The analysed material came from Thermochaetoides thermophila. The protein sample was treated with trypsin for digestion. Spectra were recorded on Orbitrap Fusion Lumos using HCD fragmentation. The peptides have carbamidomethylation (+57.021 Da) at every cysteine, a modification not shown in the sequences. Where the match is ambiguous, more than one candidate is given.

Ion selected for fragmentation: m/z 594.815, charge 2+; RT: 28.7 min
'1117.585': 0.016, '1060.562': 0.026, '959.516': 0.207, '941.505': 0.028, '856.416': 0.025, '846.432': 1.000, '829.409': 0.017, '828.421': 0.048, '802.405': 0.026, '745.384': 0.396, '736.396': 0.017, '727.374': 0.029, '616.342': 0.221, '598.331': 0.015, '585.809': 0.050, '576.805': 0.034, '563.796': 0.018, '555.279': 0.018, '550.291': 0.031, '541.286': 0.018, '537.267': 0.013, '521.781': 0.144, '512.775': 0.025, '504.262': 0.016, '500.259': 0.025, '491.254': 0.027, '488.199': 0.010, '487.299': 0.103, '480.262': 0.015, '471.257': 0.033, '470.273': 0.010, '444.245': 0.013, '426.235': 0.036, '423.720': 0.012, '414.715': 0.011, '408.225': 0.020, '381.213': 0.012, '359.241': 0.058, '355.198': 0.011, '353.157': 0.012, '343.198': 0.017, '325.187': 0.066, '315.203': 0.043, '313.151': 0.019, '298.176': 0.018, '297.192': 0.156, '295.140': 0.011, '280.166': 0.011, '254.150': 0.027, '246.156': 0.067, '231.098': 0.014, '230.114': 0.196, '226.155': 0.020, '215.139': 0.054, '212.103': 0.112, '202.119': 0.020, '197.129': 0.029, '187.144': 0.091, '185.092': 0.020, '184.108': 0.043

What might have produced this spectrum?
AGTLTEEQLAR, probability 99%

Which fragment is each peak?
y2	246.156
y3	359.241
y4	487.299
y5	616.342
y6	745.384
y7	846.432
y7(2+)	423.720
y8	959.516
y8(2+)	480.262
y9	1060.562
y10	1117.585
b3	230.114
b4	343.198
b5	444.245
y4-17	470.273
y5-18	598.331
y6-18	727.374
y7-18	828.421
y7-17	829.409
y7-18(2+)	414.715
y8-18	941.505
y8-18(2+)	471.257
y9-18(2+)	521.781
y10-18(2+)	550.291
b3-18	212.103
b4-18	325.187
b5-18	426.235
b6-18	555.279
a3	202.119
a4	315.203
p-18(2+)	585.809
TL-28 internal	187.144
TL-18 internal	197.129
TL internal	215.139
TE internal	231.098
TEEQ internal	488.199

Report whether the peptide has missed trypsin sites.
Zero missed sites.

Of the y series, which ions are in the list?
y2, y3, y4, y5, y6, y7, y8, y9 and y10.